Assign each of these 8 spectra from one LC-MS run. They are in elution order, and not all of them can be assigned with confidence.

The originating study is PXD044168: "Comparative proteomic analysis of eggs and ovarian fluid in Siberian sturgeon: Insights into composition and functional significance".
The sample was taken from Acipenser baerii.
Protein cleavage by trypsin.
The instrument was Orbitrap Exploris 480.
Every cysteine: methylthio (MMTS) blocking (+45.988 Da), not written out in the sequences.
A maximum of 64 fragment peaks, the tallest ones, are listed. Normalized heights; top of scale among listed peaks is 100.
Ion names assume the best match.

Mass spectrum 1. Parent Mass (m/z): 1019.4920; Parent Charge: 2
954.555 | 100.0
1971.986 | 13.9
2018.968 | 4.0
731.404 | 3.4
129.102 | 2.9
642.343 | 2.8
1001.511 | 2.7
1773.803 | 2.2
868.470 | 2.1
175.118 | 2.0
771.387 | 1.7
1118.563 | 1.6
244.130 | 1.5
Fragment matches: 731.40 [y7]; 129.10 [y1-H2O]; 642.34 [b6]; 1773.80 [b16-NH3]; 868.47 [y8]; 771.39 [b7]; 1118.56 [y10]
Possible peptides: {"VADKDIEM[Oxidation]YSHGQATQVK picked at isotope +2": "90%"}
Modified residues: oxidation on M8 | Formula: C86H138N24O31S | Protein match: Guanylate cyclase (EOD39_8564, A0A662YZ26) | Order not shown by the fragments: V1-I6, Y9-S10, G12-K18

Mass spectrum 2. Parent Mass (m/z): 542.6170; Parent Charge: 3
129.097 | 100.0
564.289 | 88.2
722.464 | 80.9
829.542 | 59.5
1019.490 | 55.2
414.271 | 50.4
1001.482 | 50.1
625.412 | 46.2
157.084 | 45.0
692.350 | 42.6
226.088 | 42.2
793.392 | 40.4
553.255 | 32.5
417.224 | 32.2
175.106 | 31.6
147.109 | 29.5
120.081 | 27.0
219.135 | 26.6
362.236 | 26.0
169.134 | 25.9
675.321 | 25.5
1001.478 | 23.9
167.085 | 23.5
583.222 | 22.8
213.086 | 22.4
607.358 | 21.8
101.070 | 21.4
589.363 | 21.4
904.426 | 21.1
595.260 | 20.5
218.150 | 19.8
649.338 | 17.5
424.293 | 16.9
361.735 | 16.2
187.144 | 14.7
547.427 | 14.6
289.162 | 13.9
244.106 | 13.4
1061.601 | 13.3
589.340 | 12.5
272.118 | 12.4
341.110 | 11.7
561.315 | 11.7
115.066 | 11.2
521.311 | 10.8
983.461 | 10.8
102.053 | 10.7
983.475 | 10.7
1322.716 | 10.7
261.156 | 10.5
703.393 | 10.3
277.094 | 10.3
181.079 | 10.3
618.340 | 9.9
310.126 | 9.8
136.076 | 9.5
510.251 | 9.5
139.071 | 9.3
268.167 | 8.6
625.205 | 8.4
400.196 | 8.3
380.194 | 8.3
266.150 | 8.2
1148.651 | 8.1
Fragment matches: 564.29 [y4]; 1019.49 [y8]; 692.35 [y5]; 793.39 [y6]; 417.22 [y3]; 120.08 [imm(F)]; 675.32 [y5-NH3]; 1001.48 [y8-H2O]; 607.36 [b6]; 101.07 [imm(Q)]; 904.43 [y7-H2O]; 424.29 [internal-PVKV]; 289.16 [y2]; 589.34 [b6-H2O]; 510.25 [y8^2+]; 400.20 [y3-NH3]; 380.19 [b4]; 266.15 [internal-S[Dehydrated]PV]
Possible peptides: {"NS[Dehydrated]PVKVPETQFQNR": "80%"}

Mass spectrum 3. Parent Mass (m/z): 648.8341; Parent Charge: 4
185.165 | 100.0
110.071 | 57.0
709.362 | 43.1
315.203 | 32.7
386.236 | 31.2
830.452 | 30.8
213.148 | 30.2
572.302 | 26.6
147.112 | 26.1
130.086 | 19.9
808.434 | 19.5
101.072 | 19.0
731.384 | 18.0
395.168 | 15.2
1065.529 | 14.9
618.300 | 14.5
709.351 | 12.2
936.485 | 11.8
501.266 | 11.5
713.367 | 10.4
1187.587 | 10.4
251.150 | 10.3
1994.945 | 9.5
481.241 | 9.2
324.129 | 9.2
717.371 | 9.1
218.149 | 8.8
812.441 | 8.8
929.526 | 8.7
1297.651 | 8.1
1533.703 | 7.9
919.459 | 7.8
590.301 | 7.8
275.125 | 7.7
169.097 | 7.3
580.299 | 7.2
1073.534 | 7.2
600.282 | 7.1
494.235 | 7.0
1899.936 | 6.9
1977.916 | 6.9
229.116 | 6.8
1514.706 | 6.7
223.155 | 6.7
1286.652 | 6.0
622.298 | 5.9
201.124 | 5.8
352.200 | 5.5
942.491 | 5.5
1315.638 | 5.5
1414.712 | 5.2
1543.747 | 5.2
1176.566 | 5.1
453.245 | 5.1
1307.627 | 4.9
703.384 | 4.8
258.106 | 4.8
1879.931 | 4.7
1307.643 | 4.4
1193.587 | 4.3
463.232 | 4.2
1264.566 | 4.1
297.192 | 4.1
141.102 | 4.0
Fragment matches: 185.17 [a2]; 110.07 [imm(H)]; 709.36 [y7]; 315.20 [y3]; 386.24 [y4]; 830.45 [b7]; 572.30 [y6]; 147.11 [y1]; 130.09 [y1-NH3]; 808.43 [y8]; 101.07 [imm(Q)]; 395.17 [internal-HADA]; 1065.53 [y10]; 936.49 [y9]; 501.27 [y5]; 251.15 [internal-LH]; 481.24 [internal-ETLH]; 324.13 [internal-HAD]; 717.37 [y19^3+]; 218.15 [y2]; 812.44 [b7-H2O]; 1533.70 [y14-NH3]; 919.46 [y9-NH3]; 275.13 [internal-HH]; 169.10 [internal-AP]; 494.24 [internal-EQVH]; 1899.94 [y17]; 229.12 [internal-VE]; 223.16 [internal-LH-CO]; 201.12 [y2-NH3]; 352.20 [internal-TLH]; 942.49 [b16^2+]; 1176.57 [y11-NH3]; 1307.63 [y12]; 258.11 [internal-QE]; 1193.59 [y11]; 297.19 [y3-H2O]; 141.10 [internal-AP-CO]
Possible peptides: {"IVETLHHLVQN[Deamidated]NQEQVHADAPAK": "65%", "IVETLHHLVQNN[Deamidated]QEQVHADAPAK": "20%", "IVETLHHLVQ[Deamidated]NNQEQVHADAPAK": "10%"}
Protein match: Vitellogenin (EOD39_12989, A0A662YPP2)

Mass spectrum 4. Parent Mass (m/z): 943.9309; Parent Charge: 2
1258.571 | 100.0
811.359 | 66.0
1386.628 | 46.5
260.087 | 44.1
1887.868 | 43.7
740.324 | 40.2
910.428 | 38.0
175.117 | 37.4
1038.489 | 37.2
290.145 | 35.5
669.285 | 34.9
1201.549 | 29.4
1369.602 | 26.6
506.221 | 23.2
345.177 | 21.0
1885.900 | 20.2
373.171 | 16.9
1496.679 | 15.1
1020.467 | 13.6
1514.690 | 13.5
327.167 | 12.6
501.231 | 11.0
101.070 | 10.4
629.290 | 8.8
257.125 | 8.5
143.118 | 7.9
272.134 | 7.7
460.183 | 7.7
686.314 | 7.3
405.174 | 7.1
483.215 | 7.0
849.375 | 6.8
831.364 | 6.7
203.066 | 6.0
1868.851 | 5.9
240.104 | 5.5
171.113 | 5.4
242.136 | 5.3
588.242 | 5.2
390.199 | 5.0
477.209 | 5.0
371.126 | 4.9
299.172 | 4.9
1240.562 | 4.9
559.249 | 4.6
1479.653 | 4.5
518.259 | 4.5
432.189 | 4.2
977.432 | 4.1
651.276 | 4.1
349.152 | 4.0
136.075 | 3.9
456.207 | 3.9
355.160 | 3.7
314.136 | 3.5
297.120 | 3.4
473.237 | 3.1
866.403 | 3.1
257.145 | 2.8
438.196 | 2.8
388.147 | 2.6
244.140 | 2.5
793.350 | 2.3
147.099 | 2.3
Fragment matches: 1258.57 [y11]; 811.36 [y7]; 1386.63 [y12]; 260.09 [b3]; 740.32 [y6]; 910.43 [y8]; 175.12 [y1]; 1038.49 [y9]; 290.15 [y2]; 669.29 [y5]; 1201.55 [y10]; 1369.60 [y12-NH3]; 506.22 [y4]; 345.18 [a4]; 373.17 [b4]; 1496.68 [y13-H2O]; 1020.47 [y9-H2O]; 1514.69 [y13]; 501.23 [b5]; 101.07 [imm(Q)]; 629.29 [b6]; 257.13 [internal-QQ]; 143.12 [internal-GL-CO]; 272.13 [y2-H2O]; 686.31 [b7]; 405.17 [y3]; 483.22 [b5-H2O]; 849.38 [b8]; 831.36 [b8-H2O]; 203.07 [b2]; 171.11 [internal-GL]; 477.21 [internal-QQGY]; 299.17 [internal-GLQ]; 1240.56 [y11-H2O]; 977.43 [b9]; 651.28 [y5-H2O]; 349.15 [internal-QGY]; 136.08 [imm(Y)]; 355.16 [b4-H2O]; 473.24 [a5]; 388.15 [y3-NH3]; 793.35 [y7-H2O]
Possible peptides: {"SDGLQQGYQVAAYTDN[Deamidated]R": "99%"}
Modified residues: deamidation on N16 | Formula: C79H119N23O31 | Order not shown by the fragments: S1-D2

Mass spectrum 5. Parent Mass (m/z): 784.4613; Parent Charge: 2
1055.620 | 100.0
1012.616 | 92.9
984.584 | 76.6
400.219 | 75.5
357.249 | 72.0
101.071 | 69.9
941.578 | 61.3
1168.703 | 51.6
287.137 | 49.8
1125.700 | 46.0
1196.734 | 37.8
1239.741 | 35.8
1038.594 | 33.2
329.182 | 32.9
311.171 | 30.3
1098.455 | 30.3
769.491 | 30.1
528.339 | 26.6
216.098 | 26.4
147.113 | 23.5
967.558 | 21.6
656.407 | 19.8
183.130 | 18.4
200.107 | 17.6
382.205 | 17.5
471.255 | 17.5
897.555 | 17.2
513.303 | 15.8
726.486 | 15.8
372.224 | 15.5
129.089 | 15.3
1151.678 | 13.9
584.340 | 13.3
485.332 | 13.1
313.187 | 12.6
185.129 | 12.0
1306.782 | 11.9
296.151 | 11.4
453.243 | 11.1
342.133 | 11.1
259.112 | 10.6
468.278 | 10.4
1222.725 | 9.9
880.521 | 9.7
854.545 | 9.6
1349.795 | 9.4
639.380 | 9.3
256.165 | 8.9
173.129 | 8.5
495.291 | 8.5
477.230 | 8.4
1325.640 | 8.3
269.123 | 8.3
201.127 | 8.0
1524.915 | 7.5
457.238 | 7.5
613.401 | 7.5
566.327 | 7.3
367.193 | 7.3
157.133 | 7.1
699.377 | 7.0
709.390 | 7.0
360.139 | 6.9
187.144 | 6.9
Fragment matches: 1055.62 [y9]; 984.58 [y8]; 400.22 [b4]; 357.25 [y3]; 101.07 [imm(Q)]; 1168.70 [y10]; 287.14 [internal-SQA]; 1239.74 [y11]; 1038.59 [y9-NH3]; 329.18 [b3]; 311.17 [b3-H2O]; 769.49 [y6]; 216.10 [internal-SQ]; 147.11 [y1]; 967.56 [y8-NH3]; 656.41 [y5]; 382.21 [b4-H2O]; 897.56 [y7]; 513.30 [b5]; 372.22 [a4]; 1151.68 [y10-NH3]; 584.34 [b6]; 313.19 [internal-QAL]; 185.13 [internal-AL]; 1222.73 [y11-NH3]; 880.52 [y7-NH3]; 1349.80 [y12-H2O]; 639.38 [y5-NH3]; 256.17 [internal-ALA]; 173.13 [a2]; 495.29 [b5-H2O]; 269.12 [internal-SQA-H2O]; 457.24 [internal-SQLQ]; 566.33 [b6-H2O]; 157.13 [internal-AL-CO]
Possible peptides: {"LSQALASQLQK[Carbamyl]PIK": "90%"}
Modified residues: carbamylation on K11 | Formula: C69H122N20O21 | Order not shown by the fragments: L1-Q3, Q10-K11, P12-I13

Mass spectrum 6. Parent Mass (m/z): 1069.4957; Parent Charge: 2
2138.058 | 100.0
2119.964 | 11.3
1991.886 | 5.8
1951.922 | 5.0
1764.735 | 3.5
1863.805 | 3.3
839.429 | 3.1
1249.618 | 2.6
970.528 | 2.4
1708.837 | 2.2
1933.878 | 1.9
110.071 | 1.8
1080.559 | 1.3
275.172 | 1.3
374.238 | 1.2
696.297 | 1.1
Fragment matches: 1991.89 [b19]; 1951.92 [y18]; 1764.74 [b17]; 1863.81 [b18]; 839.43 [y8-H2O]; 1249.62 [y12]; 970.53 [y9]; 1708.84 [y16]; 1933.88 [y18-H2O]; 110.07 [imm(H)]; 275.17 [y2]; 374.24 [y3]
Possible peptides: {"ADQDTMQVAADIATSSHVQK with a sodium ion in place of a proton (+21.982 Da) (unlocalised)": "40%"}

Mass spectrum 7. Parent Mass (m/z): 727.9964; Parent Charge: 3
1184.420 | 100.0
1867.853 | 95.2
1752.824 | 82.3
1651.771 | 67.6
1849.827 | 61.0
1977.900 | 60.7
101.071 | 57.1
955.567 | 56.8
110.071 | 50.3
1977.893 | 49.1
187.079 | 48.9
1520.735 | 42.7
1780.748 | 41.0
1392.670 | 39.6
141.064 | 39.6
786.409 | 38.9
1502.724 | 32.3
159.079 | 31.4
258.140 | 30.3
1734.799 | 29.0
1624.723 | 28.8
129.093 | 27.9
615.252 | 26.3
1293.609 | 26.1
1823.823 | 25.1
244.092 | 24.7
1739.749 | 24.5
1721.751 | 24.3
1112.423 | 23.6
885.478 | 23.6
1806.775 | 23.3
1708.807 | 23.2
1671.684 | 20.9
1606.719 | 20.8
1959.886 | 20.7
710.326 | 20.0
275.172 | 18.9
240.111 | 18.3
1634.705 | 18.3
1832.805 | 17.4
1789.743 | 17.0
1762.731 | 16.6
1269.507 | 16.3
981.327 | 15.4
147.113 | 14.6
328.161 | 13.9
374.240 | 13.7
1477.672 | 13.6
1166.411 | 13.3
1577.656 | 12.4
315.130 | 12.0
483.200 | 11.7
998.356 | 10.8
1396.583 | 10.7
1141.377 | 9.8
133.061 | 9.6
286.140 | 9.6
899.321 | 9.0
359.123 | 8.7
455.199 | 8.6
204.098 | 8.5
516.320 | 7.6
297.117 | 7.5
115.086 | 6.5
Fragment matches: 1184.42 [b11]; 1867.85 [y17]; 1752.82 [y16]; 1651.77 [y15]; 1849.83 [y17-H2O]; 1977.90 [y18-H2O]; 101.07 [imm(Q)]; 110.07 [imm(H)]; 1520.74 [y14]; 1392.67 [y13]; 786.41 [y7]; 1502.72 [y14-H2O]; 159.08 [a2]; 1734.80 [y16-H2O]; 1293.61 [y12]; 244.09 [internal-DQ]; 885.48 [y8]; 1671.68 [b16]; 275.17 [y2]; 147.11 [y1]; 374.24 [y3]; 1166.41 [b11-H2O]; 315.13 [b3]; 1396.58 [b13]; 297.12 [b3-H2O]
Possible peptides: {"ADQDTMQVAADIVTSSHVQK + a calcium ion in place of two protons (+37.947 Da) (site open)": "90%"}
Protein match: Vitellogenin (EOD39_12989, A0A662YPP2)

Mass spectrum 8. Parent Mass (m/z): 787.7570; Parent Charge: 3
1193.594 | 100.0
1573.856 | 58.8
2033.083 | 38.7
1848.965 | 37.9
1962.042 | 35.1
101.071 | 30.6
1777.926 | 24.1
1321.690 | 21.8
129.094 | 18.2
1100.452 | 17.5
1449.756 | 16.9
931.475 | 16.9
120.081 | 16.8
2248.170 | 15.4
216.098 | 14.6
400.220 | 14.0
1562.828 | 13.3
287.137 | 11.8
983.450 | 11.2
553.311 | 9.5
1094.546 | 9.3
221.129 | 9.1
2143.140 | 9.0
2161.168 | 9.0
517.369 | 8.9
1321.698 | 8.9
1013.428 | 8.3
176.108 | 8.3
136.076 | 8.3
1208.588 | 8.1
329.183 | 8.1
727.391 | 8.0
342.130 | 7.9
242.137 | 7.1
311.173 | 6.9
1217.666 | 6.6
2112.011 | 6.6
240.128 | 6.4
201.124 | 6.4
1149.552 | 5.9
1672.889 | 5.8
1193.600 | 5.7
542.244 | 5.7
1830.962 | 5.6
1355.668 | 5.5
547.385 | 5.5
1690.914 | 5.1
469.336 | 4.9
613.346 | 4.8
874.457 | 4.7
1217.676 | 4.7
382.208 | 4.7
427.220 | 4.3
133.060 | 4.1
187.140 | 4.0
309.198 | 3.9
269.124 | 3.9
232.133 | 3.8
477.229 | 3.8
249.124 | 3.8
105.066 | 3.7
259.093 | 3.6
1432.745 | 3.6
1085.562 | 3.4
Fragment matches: 1193.59 [y10]; 2033.08 [b18]; 1848.97 [y16]; 1962.04 [y17]; 101.07 [imm(Q)]; 1777.93 [y15]; 1321.69 [y11]; 1449.76 [y12]; 120.08 [imm(F)]; 2248.17 [y20]; 216.10 [internal-SQ]; 400.22 [b4]; 1562.83 [y13]; 287.14 [internal-SQA]; 983.45 [y8]; 2143.14 [y19-H2O]; 2161.17 [y19]; 136.08 [imm(Y)]; 329.18 [b3]; 311.17 [b3-H2O]; 201.12 [b2]; 1672.89 [y14-H2O]; 1830.96 [y16-H2O]; 1690.91 [y14]; 382.21 [b4-H2O]; 269.12 [internal-SQA-H2O]; 1085.56 [b20-NH3^2+]
Possible peptides: {"LSQALASQLQKPIKFEYSN[Ammonia-loss]GR": "65%"}